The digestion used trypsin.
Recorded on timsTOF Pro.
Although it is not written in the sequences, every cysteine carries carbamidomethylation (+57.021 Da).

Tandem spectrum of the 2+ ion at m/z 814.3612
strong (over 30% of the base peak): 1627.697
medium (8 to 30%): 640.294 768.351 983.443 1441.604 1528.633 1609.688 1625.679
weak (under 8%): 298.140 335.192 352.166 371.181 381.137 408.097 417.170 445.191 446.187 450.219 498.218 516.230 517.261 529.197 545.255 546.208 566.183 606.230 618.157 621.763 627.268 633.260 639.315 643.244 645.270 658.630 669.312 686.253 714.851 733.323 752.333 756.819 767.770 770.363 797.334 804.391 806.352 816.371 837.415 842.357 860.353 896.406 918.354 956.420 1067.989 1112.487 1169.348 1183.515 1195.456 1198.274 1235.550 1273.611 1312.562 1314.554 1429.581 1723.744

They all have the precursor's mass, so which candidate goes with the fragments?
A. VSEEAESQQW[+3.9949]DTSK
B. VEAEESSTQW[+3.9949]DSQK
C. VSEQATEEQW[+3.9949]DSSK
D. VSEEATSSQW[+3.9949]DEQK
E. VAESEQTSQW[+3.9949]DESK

Option: A; peptide: VSEEAESQQW[+3.9949]DTSK. The number of matched b and y ions is 15 for A, 4 for B, 3 for C, 7 for D and 3 for E.

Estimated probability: 90%
Assigned peaks:
m/z 298.140: b3-H2O
m/z 335.192: y3
m/z 445.191: b4
m/z 450.219: y4
m/z 498.218: b5-H2O
m/z 516.230: b5
m/z 627.268: b6-H2O
m/z 640.294: y5
m/z 645.270: b6
m/z 768.351: y6
m/z 842.357: b8-H2O
m/z 860.353: b8
m/z 896.406: y7
m/z 983.443: y8
m/z 1112.487: y9
m/z 1183.515: y10
m/z 1312.562: y11
m/z 1441.604: y12
m/z 1528.633: y13
m/z 1627.697: precursor